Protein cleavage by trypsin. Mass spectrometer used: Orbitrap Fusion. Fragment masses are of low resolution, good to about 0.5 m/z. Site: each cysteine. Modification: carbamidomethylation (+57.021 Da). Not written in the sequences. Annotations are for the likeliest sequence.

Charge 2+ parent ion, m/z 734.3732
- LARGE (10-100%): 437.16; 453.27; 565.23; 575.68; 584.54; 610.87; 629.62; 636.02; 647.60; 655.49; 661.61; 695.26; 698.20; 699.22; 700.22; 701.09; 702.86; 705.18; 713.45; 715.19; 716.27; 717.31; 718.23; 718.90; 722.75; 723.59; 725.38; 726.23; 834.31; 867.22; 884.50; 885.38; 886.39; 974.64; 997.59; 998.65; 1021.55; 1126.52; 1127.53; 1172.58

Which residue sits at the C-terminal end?
Lysine, K.

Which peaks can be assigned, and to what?
  565.23 y5
  636.02 y6 +A
  884.50 y8 +FT
  997.59 y9 +I
  1126.52 y10 +E
  584.54 b5
  974.64 b9
  453.27 b4-H2O
  713.45 b6-H2O
  725.38 precursor-H2O++

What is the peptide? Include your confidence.
ELVEIFTAAEMSK - 0.99

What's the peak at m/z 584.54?
m/z 584.54: b5, the first 5 residues (ELVEI), charge 1+.

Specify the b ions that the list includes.
b5 and b9.